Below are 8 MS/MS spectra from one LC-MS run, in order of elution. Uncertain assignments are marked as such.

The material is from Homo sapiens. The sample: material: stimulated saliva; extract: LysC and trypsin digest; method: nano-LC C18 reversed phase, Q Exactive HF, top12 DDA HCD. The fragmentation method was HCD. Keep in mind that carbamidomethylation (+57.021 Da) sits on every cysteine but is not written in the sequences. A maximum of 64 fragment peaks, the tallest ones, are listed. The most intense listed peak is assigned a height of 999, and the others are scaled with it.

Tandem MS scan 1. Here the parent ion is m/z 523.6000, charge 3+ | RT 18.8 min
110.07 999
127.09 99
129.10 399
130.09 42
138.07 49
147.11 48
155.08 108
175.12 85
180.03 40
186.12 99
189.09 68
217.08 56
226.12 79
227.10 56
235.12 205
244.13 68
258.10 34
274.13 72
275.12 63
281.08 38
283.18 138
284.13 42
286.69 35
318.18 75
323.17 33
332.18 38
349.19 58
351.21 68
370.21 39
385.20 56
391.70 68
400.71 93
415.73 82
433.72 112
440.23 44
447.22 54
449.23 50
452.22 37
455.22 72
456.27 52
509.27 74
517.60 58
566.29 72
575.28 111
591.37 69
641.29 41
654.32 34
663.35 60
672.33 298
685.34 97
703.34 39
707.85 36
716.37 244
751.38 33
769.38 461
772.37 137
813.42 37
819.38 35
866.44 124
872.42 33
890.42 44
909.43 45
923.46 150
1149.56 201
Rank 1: HPGKPEGPPPQEGNK
Est. probability: 0.99
Competing matches: none found
Mods: none
What each peak is:
mz,ion
110.07,Imm-H
127.09,PG-CO internal
129.10,y1-H2O
130.09,y1-NH3
147.11,y1
155.08,PG internal
186.12,GK internal
226.12,PQ internal
227.10,PE internal
235.12,b2
244.13,y2-NH3
274.13,b3-H2O
283.18,PGK internal
284.13,PEG internal
318.18,y3
323.17,PPQ internal
385.20,y7^2
391.70,b8-H2O^2
400.71,b8^2
433.72,y8^2
440.23,b9-H2O^2
447.22,y4
449.23,b9^2
452.22,PPQE internal
509.27,PGKPE internal
517.60,parent-H2O^3
566.29,PGKPEG internal
575.28,y5
654.32,y6-H2O
672.33,y6
685.34,b7-H2O
707.85,y14-NH3^2
716.37,y14^2
751.38,y7-H2O
769.38,y7
866.44,y8
923.46,y9
1149.56,y11

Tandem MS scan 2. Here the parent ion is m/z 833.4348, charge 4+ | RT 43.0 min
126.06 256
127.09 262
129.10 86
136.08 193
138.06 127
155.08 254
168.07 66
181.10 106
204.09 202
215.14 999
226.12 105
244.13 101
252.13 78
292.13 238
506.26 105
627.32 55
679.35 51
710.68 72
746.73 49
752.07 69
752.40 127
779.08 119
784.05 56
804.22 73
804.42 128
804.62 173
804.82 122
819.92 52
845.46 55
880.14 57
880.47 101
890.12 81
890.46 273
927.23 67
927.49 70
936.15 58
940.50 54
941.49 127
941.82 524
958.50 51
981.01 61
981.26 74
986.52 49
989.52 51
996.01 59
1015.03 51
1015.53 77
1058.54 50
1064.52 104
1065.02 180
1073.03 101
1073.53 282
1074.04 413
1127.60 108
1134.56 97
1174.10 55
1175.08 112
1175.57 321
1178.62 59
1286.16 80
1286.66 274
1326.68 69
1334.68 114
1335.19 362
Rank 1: PGKPQGPPPQGGNKPQ[Deamidated]GPPPPGKPQGPPPQGDNK
Est. probability: 0.40
Competing matches: PGKPQGPPPQGGN[Deamidated]KPQGPPPPGKPQGPPPQGDNK (0.05); none of these (0.55)
What each peak is for the leading candidate:
mz,ion
127.09,a2
129.10,y1-H2O
155.08,b2
244.13,y2-NH3
252.13,GPP internal
890.46,y27^3
941.82,y29^3
996.01,y20^2
1134.56,y11
1174.10,y24^2
1286.66,y26^2
1326.68,y27-NH3^2
1335.19,y27^2

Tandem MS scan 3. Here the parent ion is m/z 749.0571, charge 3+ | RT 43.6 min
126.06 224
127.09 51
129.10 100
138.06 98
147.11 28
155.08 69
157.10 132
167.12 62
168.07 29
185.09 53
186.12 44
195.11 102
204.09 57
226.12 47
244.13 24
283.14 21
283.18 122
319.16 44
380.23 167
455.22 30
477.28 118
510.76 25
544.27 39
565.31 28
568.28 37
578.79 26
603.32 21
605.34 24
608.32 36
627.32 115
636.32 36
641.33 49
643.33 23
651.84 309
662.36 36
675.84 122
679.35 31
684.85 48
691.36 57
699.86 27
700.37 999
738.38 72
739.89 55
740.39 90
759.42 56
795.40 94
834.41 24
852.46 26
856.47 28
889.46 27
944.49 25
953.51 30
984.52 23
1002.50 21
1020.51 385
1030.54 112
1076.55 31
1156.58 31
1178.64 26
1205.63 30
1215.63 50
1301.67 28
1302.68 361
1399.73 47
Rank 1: [Acetyl]-GNRPQGPPPPGKPQGPPPQGDK
Est. probability: 0.90
Competing matches: none found
Mods: acetylation on the N-terminus
What each peak is:
mz,ion
127.09,GP-CO internal
129.10,y1-H2O
147.11,y1
155.08,GP internal
167.12,PP-CO internal
186.12,GK internal
195.11,PP internal
226.12,PQ internal
244.13,y2-H2O
283.14,PQG internal
283.18,PGK internal
319.16,y3
380.23,PPGK internal
477.28,PPPGK internal
510.76,y10^2
544.27,y5
565.31,PGKPQG internal
603.32,y12^2
605.34,PPGKPQ internal
641.33,y6
643.33,y13-NH3^2
651.84,y13^2
691.36,y14-H2O^2
700.37,y14^2
738.38,y7
739.89,y15-H2O^2
740.39,y15-NH3^2
795.40,y8
1002.50,y10-H2O
1020.51,y10
1205.63,y12
1302.68,y13
1399.73,y14

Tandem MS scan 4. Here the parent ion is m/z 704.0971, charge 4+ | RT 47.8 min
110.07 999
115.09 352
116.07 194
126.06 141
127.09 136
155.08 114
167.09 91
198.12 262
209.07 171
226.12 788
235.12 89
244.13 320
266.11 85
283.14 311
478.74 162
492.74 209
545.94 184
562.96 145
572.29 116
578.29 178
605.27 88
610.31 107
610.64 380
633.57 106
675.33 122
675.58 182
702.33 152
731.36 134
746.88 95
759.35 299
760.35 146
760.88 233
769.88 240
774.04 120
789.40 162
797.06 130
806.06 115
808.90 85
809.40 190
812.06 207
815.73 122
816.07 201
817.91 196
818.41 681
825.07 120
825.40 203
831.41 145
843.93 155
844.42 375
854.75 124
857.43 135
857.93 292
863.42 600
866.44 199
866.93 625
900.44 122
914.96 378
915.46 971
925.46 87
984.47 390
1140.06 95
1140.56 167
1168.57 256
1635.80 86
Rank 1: PQGPPQQGGHPPPPQ[Deamidated]GRPQGPPQQGGHP
Est. probability: 0.45
Competing matches: PQGPPQQGGHPPPPQGRPQ[Deamidated]GPPQQGGHP (0.30); PQGPPQQGGHPPPPQGRPQGPPQ[Deamidated]QGGHP (0.10); PQGPPQQGGHPPPPQGRPQGPPQQ[Deamidated]GGHP (0.05)
What each peak is for the leading candidate:
mz,ion
110.07,Imm-H
116.07,y1
127.09,GP-CO internal
155.08,GP internal
198.12,a2
226.12,b2
235.12,y2-H2O
266.11,b3-NH3
283.14,b3
492.74,b10^2
545.94,y16^3
572.29,b17^3
578.29,y17^3
610.64,y18^3
633.57,y25^4
675.33,y20^3
769.88,y15^2
812.06,y24^3
818.41,y16^2
844.42,y25^3
857.93,b17^2
863.42,y26^3
866.93,y17^2
915.46,y18^2
984.47,b10
1635.80,y16

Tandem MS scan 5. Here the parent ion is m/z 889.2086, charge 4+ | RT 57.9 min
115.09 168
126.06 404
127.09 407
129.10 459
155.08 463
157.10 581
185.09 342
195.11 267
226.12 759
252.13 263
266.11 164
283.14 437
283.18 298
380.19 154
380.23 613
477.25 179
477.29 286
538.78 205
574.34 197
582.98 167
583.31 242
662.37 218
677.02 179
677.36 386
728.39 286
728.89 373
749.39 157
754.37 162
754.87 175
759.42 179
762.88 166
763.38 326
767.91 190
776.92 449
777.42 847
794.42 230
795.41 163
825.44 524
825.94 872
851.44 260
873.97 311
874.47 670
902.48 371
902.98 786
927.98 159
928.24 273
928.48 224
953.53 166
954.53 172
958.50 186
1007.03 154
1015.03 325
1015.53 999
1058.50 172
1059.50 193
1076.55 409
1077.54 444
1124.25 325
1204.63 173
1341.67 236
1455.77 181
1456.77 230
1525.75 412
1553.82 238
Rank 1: SPPGKPQGPPPQGGNQPQGPPPPPGKPQ[Deamidated]GPPPQGGNK
Est. probability: 0.70
Competing matches: SPPGKPQGPPPQGGNQPQGPPPPPGKPQGPPPQGGN[Deamidated]K (0.10); SPPGKPQGPPPQGGNQPQGPPPPPGKPQGPPPQ[Deamidated]GGNK (0.10)
What each peak is for the leading candidate:
mz,ion
127.09,PG-CO internal
129.10,y1-H2O
155.08,PG internal
157.10,a2
185.09,b2
195.11,PP internal
226.12,PQ internal
252.13,y5^2
283.14,PQG internal
283.18,PGK internal
380.23,PPGK internal
477.25,PQGPP internal
477.29,PPGKP internal
574.34,PPPPGK internal
583.31,y18^3
677.36,y21^3
728.89,y15^2
749.39,b8
754.37,b16-NH3^2
754.87,b16-NH3^2 isotope
762.88,b16^2
777.42,y16^2
794.42,y8
825.94,y17^2
851.44,y9
874.47,y18^2
902.98,y19^2
958.50,y20-NH3^2
1007.03,y21-NH3^2
1015.53,y21^2
1077.54,y11
1456.77,y15
1553.82,y16

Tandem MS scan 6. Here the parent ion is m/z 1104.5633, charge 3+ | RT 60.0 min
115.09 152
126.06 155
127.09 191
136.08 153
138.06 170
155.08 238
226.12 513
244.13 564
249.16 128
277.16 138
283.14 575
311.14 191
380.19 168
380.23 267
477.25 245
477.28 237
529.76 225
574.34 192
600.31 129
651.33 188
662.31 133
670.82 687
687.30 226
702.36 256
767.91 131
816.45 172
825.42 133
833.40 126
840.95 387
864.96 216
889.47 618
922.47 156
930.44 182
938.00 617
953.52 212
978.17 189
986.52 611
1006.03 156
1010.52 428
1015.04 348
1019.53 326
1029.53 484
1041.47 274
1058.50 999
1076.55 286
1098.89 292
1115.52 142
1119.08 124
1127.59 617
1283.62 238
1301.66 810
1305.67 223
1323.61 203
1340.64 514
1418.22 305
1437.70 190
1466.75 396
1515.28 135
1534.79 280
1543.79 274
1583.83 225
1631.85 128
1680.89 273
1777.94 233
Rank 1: PQGPPPQGGNQPQGPPPPPGKPQGPPPQGGNKPQ
Est. probability: 0.99
Competing matches: none found
Mods: none
What each peak is:
mz,ion
127.09,GP-CO internal
155.08,GP internal
226.12,b2
244.13,y2
283.14,b3
380.19,b4
380.23,PPGK internal
477.25,b5
477.28,PPPGK internal
574.34,PPPPGK internal
600.31,y6
651.33,y13^2
702.36,b7
825.42,y8
840.95,y17^2
889.47,y18^2
922.47,y9
930.44,b10
938.00,y19^2
986.52,y20^2
1010.52,y31^3
1015.04,y21^2
1019.53,y10
1029.53,y32^3
1041.47,b11-NH3
1058.50,b11
1076.55,y11
1098.89,parent-NH3^3
1119.08,y23-NH3^2
1127.59,y23^2
1283.62,b13
1301.66,y13
1305.67,y27^2
1323.61,b14-NH3
1340.64,b14
1418.22,y29^2
1466.75,y30^2
1515.28,y31^2
1534.79,b32^2
1543.79,y32^2
1583.83,y16
1680.89,y17
1777.94,y18

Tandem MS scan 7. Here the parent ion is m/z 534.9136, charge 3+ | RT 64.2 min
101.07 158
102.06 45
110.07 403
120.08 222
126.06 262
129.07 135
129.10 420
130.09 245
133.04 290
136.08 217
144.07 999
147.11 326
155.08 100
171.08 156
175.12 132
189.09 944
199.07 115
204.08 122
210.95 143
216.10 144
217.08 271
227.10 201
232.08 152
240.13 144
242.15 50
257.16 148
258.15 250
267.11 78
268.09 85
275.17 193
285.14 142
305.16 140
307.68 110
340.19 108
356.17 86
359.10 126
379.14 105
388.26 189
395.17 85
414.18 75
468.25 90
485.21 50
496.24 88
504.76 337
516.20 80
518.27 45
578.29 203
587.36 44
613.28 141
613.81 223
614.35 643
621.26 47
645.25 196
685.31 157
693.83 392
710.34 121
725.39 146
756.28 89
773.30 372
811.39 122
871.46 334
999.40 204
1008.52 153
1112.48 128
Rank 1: DTCAFHEQPELQK
Est. probability: 0.99
Competing matches: none found
Mods: only the fixed ones
What each peak is:
mz,ion
101.07,Imm-Q
102.06,Imm-E
110.07,Imm-H
120.08,Imm-F
129.10,y1-H2O
130.09,y1-NH3
133.04,Imm-C(cam)
147.11,y1
189.09,a2
199.07,b2-H2O
204.08,CA-CO internal
217.08,b2
227.10,PE internal
232.08,CA internal
242.15,LQ internal
257.16,y2-H2O
258.15,y2-NH3
267.11,HE internal
275.17,y2
285.14,FH internal
307.68,y5^2
340.19,PEL internal
356.17,AFH internal
359.10,b3-H2O
379.14,CAF internal
388.26,y3
395.17,HEQ internal
414.18,FHE internal
468.25,QPEL internal
485.21,AFHE internal
496.24,y8-NH3^2
504.76,y8^2
516.20,CAFH internal
578.29,y9^2
613.81,y10^2
614.35,y5
685.31,y11-NH3^2
693.83,y11^2
725.39,y6-NH3
871.46,y7
1008.52,y8

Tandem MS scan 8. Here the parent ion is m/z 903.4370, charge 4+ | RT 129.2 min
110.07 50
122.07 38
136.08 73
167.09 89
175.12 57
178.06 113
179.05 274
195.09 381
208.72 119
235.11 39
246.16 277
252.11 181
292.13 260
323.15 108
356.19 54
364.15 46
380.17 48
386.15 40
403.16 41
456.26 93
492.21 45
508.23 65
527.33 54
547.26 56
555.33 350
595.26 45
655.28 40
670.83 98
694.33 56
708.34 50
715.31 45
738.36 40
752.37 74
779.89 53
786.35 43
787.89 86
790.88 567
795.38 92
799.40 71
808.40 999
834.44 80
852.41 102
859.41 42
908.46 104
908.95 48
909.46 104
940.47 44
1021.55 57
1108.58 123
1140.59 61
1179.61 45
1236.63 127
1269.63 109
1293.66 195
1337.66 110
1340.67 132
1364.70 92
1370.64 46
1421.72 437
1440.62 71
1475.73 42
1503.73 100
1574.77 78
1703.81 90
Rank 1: MPSDRALVFVDNHDNQRGHGAGGASILTFWDAR
Est. probability: 0.90
Competing matches: none found
Mods: none
What each peak is:
mz,ion
110.07,Imm-H
175.12,y1
246.16,y2
252.11,GHG internal
323.15,GHGA internal
456.26,DRAL internal
547.26,y4
694.33,y5
779.89,y15^2
795.38,y6
799.40,y16-H2O^2
808.40,y16^2
908.46,y7
1021.55,y8
1108.58,y9
1179.61,y10
1236.63,y11
1293.66,y12
1364.70,y13
1421.72,y14
1503.73,y28-H2O^2